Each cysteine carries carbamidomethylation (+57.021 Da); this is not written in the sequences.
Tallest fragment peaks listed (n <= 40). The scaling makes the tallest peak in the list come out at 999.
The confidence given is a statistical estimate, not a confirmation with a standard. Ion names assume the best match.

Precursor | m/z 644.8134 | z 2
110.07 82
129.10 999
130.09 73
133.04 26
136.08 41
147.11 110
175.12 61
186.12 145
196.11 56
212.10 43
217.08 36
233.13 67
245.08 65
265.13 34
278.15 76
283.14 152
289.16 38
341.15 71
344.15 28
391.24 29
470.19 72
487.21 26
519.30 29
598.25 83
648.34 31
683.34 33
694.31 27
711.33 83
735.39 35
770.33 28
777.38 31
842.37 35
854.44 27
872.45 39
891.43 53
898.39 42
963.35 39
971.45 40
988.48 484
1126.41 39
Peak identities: y1-H2O = 129.10; y8 = 988.48; b3-H2O = 283.14; y1 = 147.11; int PNEEQ = 598.25; int PNEEQL = 711.33; y2 = 278.15; y1-NH3 = 130.09; int PNEE = 470.19; int PNE = 341.15; y7 = 891.43; b8 = 898.39; y8-NH3 = 971.45; y5 = 648.34; y6 = 777.38; y3 = 391.24; b7 = 770.33
Potential peptides:
1. DGKPNEEQLMK | 0.99
Formula: C53H89N15O20S
Precursor mass error: -0.5 ppm
Matched intensity: 70%
Observed mass: 1287.612 Da
Residues whose order the peaks leave open: D1-K3

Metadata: Species listed for the study: Spodoptera frugiperda and Trichoplusia ni. The sample: strain: Sf21; material: cells; extract: tryptic peptides, high pH reversed-phase prefractionated; method: MaxQuant Andromeda peak list, HCD FTMS. Proteins were subjected to digestion with trypsin. The peak lists were processed by MaxQuant, which moves fragments of known charge to their 1+ m/z.